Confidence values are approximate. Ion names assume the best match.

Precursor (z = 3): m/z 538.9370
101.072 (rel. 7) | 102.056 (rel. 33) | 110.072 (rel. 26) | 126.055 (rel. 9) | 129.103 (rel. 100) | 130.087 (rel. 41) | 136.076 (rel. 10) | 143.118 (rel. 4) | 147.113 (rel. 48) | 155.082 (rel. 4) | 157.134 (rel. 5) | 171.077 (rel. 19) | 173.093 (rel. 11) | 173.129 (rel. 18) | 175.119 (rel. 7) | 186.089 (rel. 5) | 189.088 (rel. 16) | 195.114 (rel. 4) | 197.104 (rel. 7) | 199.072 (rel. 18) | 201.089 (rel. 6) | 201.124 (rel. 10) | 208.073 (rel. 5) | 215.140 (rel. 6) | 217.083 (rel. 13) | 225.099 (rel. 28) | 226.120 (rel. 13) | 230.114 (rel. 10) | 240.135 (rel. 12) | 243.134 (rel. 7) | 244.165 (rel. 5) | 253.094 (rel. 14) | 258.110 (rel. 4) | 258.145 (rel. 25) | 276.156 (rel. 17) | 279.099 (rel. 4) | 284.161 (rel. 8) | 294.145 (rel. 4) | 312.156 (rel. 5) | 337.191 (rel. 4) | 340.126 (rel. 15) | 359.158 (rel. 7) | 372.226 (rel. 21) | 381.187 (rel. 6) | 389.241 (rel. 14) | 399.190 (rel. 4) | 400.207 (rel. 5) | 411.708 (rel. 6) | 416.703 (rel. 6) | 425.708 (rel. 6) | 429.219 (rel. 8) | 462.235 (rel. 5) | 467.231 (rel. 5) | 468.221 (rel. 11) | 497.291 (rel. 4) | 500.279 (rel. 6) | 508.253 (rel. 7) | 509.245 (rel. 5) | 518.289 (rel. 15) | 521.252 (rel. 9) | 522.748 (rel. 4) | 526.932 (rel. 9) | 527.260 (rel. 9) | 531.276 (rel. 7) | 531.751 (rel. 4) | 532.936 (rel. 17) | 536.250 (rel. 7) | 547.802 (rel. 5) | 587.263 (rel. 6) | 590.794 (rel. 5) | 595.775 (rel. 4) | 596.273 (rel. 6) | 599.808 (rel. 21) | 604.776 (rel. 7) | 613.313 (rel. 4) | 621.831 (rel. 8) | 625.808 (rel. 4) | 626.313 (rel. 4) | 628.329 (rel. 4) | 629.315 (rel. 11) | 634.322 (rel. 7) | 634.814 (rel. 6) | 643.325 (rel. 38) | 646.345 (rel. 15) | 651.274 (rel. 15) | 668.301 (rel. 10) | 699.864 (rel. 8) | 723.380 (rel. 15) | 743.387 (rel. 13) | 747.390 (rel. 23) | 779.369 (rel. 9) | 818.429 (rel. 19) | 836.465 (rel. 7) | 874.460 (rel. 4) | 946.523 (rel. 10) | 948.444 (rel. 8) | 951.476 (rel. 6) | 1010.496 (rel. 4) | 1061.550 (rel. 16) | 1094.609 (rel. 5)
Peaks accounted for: 147.113 y1 +K, 276.156 y2 +E, 389.241 y3 +L, 646.345 y5 +QE, 747.390 y6 +T, 818.429 y7 +A, 946.523 y8 +K, 1061.550 y9 +D, 531.276 y9++, 599.808 y10++ +H, 643.325 y11++ +S, 429.219 y11+++, 699.864 y12++ +I, 743.387 y13++ +S, 217.083 b2 +ES, 399.190 b7++, 129.103 y1-H2O, 130.087 y1-NH3, 258.145 y2-H2O, 628.329 y5-H2O, 629.315 y5-NH3, 634.322 y11-H2O++, 634.814 y11-NH3++, 199.072 b2-H2O, 312.156 b3-H2O, 536.250 b5-H2O, 651.274 b6-H2O, 779.369 b7-H2O, 425.708 b8-H2O++, 102.056 a1, 189.088 a2, 532.936 parent-H2O+++, 155.082 internal AT-H2O, 173.093 internal AT, 173.129 internal SI-CO, 197.104 internal SH-CO, 201.124 internal SI, 215.140 internal EL-CO, 225.099 internal SH, 230.114 internal TQ, 243.134 internal EL, 253.094 internal HD, 258.110 internal QE, 340.126 internal SHD, 359.158 internal TQE, 381.187 internal HDK, 468.221 internal SHDK, 101.072 imm Q, 110.072 imm H
Proposed sequence: ESISHDKATQELEK [0.99]
Modifications: none; Elemental formula: C67H111N19O27; Calculated mass: 1613.7897 Da; Precursor mass error: -0.3 ppm; Protein match: Thymosin beta (DPMN_113171, A0A9D4KH13); Residues whose order the peaks leave open: Q10-E11

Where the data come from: Derived from Dreissena rostriformis bugensis. Experimental condition: material: digestive gland. Proteins were cut into peptides with trypsin. Data acquired on Q Exactive HF-X.